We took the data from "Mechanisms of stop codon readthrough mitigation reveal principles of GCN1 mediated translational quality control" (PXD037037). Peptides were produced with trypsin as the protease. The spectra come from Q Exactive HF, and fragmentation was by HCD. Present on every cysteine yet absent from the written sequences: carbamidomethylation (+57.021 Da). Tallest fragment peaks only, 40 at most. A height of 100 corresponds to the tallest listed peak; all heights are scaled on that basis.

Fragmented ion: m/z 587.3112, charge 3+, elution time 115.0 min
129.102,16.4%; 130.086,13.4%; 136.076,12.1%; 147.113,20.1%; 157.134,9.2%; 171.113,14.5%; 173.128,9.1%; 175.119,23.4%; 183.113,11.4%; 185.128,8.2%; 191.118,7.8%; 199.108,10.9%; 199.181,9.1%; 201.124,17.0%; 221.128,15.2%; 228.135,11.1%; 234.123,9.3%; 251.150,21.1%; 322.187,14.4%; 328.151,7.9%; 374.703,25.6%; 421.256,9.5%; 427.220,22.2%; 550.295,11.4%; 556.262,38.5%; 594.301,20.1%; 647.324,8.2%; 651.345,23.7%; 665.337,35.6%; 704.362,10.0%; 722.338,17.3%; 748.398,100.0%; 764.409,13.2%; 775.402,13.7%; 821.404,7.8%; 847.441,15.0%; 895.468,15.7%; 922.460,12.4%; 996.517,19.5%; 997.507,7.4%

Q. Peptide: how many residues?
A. 16 residues.

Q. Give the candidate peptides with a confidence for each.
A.
  LHATNGAVTFPTEVFR (0.99)

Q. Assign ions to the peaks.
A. 171.11 [int AV], 173.13 [int VT-CO], 175.12 [y(1)], 183.11 [int VT-H2O], 199.11 [int PT], 201.12 [int VT], 228.14 [int GAV], 251.15 [b(2)], 322.19 [b(3)], 328.15 [int PTE], 374.70 [y(6)++], 421.26 [y(3)], 427.22 [int PTEV], 550.30 [y(4)], 594.30 [b(6)], 647.32 [b(7)-H2O], 651.35 [y(5)], 665.34 [b(7)], 748.40 [y(6)], 764.41 [b(8)], 847.44 [b(9)-H2O], 895.47 [y(7)], 996.52 [y(8)]

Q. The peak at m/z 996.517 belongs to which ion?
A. The ion observed at m/z 996.517 is y(8). It represents the last 8 residues (TFPTEVFR), charge 1+.

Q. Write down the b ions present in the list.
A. b2, b3, b6, b7 and b8.